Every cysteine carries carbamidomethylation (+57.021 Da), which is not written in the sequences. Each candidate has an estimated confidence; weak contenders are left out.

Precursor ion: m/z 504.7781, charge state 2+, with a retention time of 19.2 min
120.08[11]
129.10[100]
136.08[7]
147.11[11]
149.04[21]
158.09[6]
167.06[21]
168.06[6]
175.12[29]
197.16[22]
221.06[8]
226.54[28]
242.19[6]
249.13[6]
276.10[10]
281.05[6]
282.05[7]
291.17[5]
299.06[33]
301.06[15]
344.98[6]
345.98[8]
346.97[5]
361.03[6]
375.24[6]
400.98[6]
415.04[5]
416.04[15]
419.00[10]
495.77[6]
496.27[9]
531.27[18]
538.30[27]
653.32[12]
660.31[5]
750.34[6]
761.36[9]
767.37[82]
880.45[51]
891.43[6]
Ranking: {"KINDYTVR": "99%"}
PTMs: none
Molecular formula: C44H73N13O14
Monoisotopic mass: 1007.5400 Da
From protein: Peptide ABC transporter substrate-binding protein (CBS1_06675, A0ABX5QSF3)
Taxon: Fervidobacterium changbaicum
Specificity: one end was not made by the enzyme
Fragment ions:
120.08[11] ?
129.10[100] ?
136.08[7] immonium Y
147.11[11] ?
149.04[21] ?
158.09[6] y1-NH3
167.06[21] ?
168.06[6] ?
175.12[29] y1
197.16[22] ?
221.06[8] ?
226.54[28] ?
242.19[6] b2
249.13[6] ?
276.10[10] ?
281.05[6] ?
282.05[7] ?
291.17[5] ?
299.06[33] ?
301.06[15] ?
344.98[6] ?
345.98[8] ?
346.97[5] ?
361.03[6] ?
375.24[6] y3
400.98[6] ?
415.04[5] ?
416.04[15] ?
419.00[10] ?
495.77[6] precursor-H2O²⁺
496.27[9] precursor-NH3²⁺
531.27[18] ?
538.30[27] y4
653.32[12] y5
660.31[5] ?
750.34[6] y6-NH3
761.36[9] ?
767.37[82] y6
880.45[51] y7
891.43[6] ?

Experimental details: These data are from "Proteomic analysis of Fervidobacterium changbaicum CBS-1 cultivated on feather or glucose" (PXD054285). Sample from Fervidobacterium changbaicum. The sample: strain: CBS-1; genome: CP026721. Peptides were produced with trypsin as the protease. Instrument of acquisition: Orbitrap Exploris 480.